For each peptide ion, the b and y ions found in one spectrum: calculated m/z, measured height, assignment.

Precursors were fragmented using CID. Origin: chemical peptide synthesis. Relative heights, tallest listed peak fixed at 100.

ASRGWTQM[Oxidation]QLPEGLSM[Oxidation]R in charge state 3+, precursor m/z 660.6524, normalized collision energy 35
-----
> 315.178(2) [b3]
> 322.154(1) [y2]
> 394.196(2) [b7^2]
> 403.197(30) [y7^2]
> 409.186(5) [y3]
> 459.739(4) [y8^2]
> 467.714(3) [b8^2]
> 522.270(3) [y4]
> 523.769(3) [y9^2]
> 531.743(14) [b9^2]
> 558.278(9) [b5]
> 579.292(44) [y5]
> 588.285(100) [b10^2]
> 597.286(9) [y10^2]
> 636.811(3) [b11^2]
> 701.333(6) [b12^2]
> 708.334(3) [y6]
> 711.839(3) [y12^2]
> 729.843(3) [b13^2]
> 786.385(7) [b14^2]
> 787.385(5) [b7]
> 805.387(95) [y7]
> 829.901(2) [b15^2]
> 833.390(3) [y14^2]
> 903.419(3) [b16^2]
> 911.440(1) [y15^2]
> 918.471(7) [y8]
> 934.420(2) [b8]
> 1046.530(2) [y9]
> 1062.479(2) [b9]
> 1175.563(15) [b10]
-----

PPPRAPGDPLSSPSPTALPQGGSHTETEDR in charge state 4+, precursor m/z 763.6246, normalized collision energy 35
-----
> 290.146(5) [y2]
> 394.706(42) [b8^2]
> 443.233(2) [b9^2]
> 444.196(1) [y7^2]
> 448.267(2) [b4]
> 499.775(18) [b10^2]
> 516.223(1) [y9^2]
> 519.304(4) [b5]
> 520.236(6) [y4]
> 543.291(9) [b11^2]
> 544.734(3) [y10^2]
> 565.936(30) [y16^3]
> 586.807(24) [b12^2]
> 594.947(8) [y17^3]
> 627.298(23) [y18^3]
> 635.333(4) [b13^2]
> 649.279(5) [y5]
> 656.308(13) [y19^3]
> 657.289(67) [y12^2]
> 673.378(4) [b7]
> 678.849(21) [b14^2]
> 685.319(2) [y20^3]
> 713.831(6) [y13^2]
> 723.014(1) [y21^3]
> 749.350(11) [y14^2]
> 750.326(16) [y6]
> 755.365(13) [y22^3]
> 777.899(2) [b16^2]
> 788.405(44) [b8]
> 799.874(4) [y15^2]
> 801.740(3) [b25^3]
> 813.418(10) [b17^2]
> 845.065(3) [y25^3]
> 848.400(60) [y16^2]
> 868.744(1) [y26^3]
> 869.960(26) [b18^2]
> 885.458(2) [b9]
> 887.385(4) [y7]
> 891.916(19) [y17^2]
> 920.778(1) [y27^3]
> 921.451(17) [b28^3]
> 940.443(100) [y18^2]
> 953.129(30) [y28^3]
> 959.793(5) [b29^3]
> 974.417(4) [y8]
> 982.515(3) [b20^2]
> 983.959(25) [y19^2]
> 985.479(20) [y29^3]
> 998.542(10) [b10]
> 1011.026(2) [b21^2]
> 1027.475(40) [y20^2]
> 1031.439(3) [y9]
> 1039.537(1) [b22^2]
> 1083.053(1) [b23^2]
> 1084.017(3) [y21^2]
> 1085.574(4) [b11]
> 1088.460(7) [y10]
> 1132.543(78) [y22^2]
> 1172.606(11) [b12]
> 1216.519(1) [y11]
> 1313.572(30) [y12]
> 1426.656(2) [y13]
-----

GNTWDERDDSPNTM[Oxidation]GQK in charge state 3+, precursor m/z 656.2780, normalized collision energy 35
-----
> 273.119(5) [b3]
> 332.193(3) [y3]
> 396.189(38) [y7^2]
> 439.705(15) [y8^2]
> 459.199(2) [b4]
> 479.228(3) [y4]
> 497.219(3) [y9^2]
> 545.215(5) [b9^2]
> 574.226(3) [b5]
> 580.276(35) [y5]
> 588.731(11) [b10^2]
> 632.783(9) [y11^2]
> 637.258(6) [b11^2]
> 694.319(8) [y6]
> 697.304(29) [y12^2]
> 744.803(2) [b13^2]
> 754.818(43) [y13^2]
> 791.372(32) [y7]
> 818.321(5) [b14^2]
> 846.831(5) [b15^2]
> 847.857(100) [y14^2]
> 878.404(9) [y8]
> 898.381(52) [y15^2]
> 910.861(8) [b16^2]
> 993.431(2) [y9]
> 1089.423(3) [b9]
> 1176.455(14) [b10]
-----

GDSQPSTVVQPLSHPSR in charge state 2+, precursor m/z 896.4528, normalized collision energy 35
-----
> 359.204(23) [y3]
> 388.146(2) [b4]
> 485.199(2) [b5]
> 496.263(20) [y4]
> 560.317(1) [y10^2]
> 572.231(1) [b6]
> 583.295(18) [y5]
> 654.357(2) [y12^2]
> 673.279(7) [b7]
> 696.379(9) [y6]
> 702.883(91) [y13^2]
> 717.355(3) [b14^2]
> 766.913(5) [y14^2]
> 772.347(11) [b8]
> 793.432(100) [y7]
> 809.397(5) [b16^2]
> 810.429(78) [y15^2]
> 867.942(4) [y16^2]
> 871.416(13) [b9]
> 921.490(36) [y8]
> 999.474(17) [b10]
> 1020.559(45) [y9]
> 1096.527(3) [b11]
> 1119.627(16) [y10]
> 1209.611(4) [b12]
> 1220.675(8) [y11]
> 1296.643(5) [b13]
> 1307.707(6) [y12]
> 1404.759(31) [y13]
> 1433.702(16) [b14]
> 1617.787(3) [b16]
-----

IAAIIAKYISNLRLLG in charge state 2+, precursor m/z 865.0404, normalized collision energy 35
-----
> 256.166(7) [b3]
> 369.250(25) [b4]
> 443.279(1) [y8^2]
> 458.309(10) [y4]
> 482.334(11) [b5]
> 553.371(12) [b6]
> 571.393(8) [y5]
> 579.848(2) [b11^2]
> 588.859(5) [y10^2]
> 624.377(2) [y11^2]
> 636.390(3) [b12^2]
> 681.466(18) [b7]
> 685.436(14) [y6]
> 714.440(26) [b13^2]
> 737.461(12) [y13^2]
> 770.982(20) [b14^2]
> 772.468(59) [y7]
> 808.498(12) [y15^2]
> 827.524(83) [b15^2]
> 844.529(25) [b8]
> 885.552(29) [y8]
> 957.613(13) [b9]
> 1044.645(6) [b10]
> 1048.615(100) [y9]
> 1158.688(3) [b11]
> 1176.710(38) [y10]
> 1247.747(38) [y11]
> 1271.772(4) [b12]
> 1360.831(23) [y12]
> 1473.915(1) [y13]
-----

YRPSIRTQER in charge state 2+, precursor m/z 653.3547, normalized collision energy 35
-----
> 304.162(6) [y2]
> 320.172(28) [b2]
> 493.773(6) [y8^2]
> 533.268(11) [y4]
> 566.299(67) [b9^2]
> 773.442(6) [b6]
> 986.538(44) [y8]
> 1002.548(22) [b8]
> 1131.591(100) [b9]
-----

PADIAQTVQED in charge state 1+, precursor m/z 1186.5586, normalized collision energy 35
-----
> 391.146(4) [y3]
> 397.208(21) [b4]
> 468.245(33) [b5]
> 591.262(12) [y5]
> 596.304(100) [b6]
> 697.352(38) [b7]
> 719.321(33) [y6]
> 790.358(21) [y7]
> 796.420(54) [b8]
> 903.442(12) [y8]
> 924.479(33) [b9]
> 1018.469(25) [y9]
> 1053.521(54) [b10]
-----

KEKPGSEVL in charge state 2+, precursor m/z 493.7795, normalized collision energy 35
-----
> 231.170(8) [y2]
> 242.150(2) [b4^2]
> 258.145(6) [b2]
> 360.213(2) [y3]
> 378.698(10) [b7^2]
> 386.240(19) [b3]
> 428.232(100) [b8^2]
> 429.732(3) [y8^2]
> 540.314(2) [b5]
> 601.319(34) [y6]
> 627.346(3) [b6]
> 729.414(18) [y7]
> 756.389(16) [b7]
> 855.457(8) [b8]
> 858.457(34) [y8]
-----